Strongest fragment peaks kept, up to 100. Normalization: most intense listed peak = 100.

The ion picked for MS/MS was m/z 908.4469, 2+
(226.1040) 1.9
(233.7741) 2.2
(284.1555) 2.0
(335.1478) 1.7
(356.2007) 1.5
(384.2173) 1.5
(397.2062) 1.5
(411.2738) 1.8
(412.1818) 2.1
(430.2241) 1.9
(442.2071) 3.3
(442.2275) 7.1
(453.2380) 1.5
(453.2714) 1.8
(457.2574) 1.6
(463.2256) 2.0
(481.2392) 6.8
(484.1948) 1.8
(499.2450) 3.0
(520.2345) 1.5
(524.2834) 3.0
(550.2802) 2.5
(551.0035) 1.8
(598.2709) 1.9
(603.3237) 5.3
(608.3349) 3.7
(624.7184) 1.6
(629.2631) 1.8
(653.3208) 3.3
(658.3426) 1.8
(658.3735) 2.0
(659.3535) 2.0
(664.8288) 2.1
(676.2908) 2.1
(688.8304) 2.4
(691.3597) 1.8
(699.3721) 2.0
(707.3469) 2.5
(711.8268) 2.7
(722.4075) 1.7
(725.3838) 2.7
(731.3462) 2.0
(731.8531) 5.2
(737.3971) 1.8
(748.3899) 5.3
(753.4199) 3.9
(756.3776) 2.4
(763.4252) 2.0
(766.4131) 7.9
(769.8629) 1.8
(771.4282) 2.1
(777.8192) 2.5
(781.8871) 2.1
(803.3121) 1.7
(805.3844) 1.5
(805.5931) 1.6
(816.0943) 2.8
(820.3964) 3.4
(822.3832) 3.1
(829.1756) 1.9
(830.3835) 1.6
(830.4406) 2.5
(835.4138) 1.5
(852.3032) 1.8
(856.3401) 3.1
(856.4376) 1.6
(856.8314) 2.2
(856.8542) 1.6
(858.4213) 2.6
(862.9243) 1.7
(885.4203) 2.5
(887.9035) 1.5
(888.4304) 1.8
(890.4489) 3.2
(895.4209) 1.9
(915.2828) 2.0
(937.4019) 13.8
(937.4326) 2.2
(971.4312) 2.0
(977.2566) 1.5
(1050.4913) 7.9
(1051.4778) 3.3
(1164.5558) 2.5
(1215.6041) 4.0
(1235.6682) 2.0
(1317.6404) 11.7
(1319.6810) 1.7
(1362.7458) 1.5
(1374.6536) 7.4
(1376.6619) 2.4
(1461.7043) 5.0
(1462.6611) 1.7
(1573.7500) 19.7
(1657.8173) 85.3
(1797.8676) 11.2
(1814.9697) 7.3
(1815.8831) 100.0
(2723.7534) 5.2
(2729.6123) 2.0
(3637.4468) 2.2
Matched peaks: y2+ at 335.1478, y6+ at 707.3469, y7+ at 822.3832, y8+ at 937.4019, y9+ at 1050.4913, y12+ at 1317.6404, y13+ at 1374.6536, y14+ at 1461.7043, y14++ at 731.3462, y16+ at 1657.8173, b5+ at 442.2275, b6+ at 499.2450, b8+ at 653.3208, b9+ at 766.4131, y3-H2O+ at 430.2241, y16-H2O++ at 820.3964, b6-H2O+ at 481.2392, b9-H2O+ at 748.3899, p+ at 1815.8831
Sequence: SAPVSGPGILDDSATIC[Carbamidomethyl]R
ID confidence: very strong, 99%
Other candidates: n/a
Chemical formula: C75H126N22O28S
Precursor mass error: -2.2 ppm
Intensity explained: 57%
Cleavages seen: 10 of 17
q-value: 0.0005
Peptide ends: one end was not made by the enzyme
Residues the ladder does not order: S1-A2, P3-V4, P7-G8, S13-I16, C17-R18

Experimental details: The sample under study is from Mus musculus. The sample: material: sperm; genotype: Lrrc23 knockout; extract: urea lysate, trypsin digest. The proteins had been digested by trypsin. These spectra were measured on timsTOF Pro.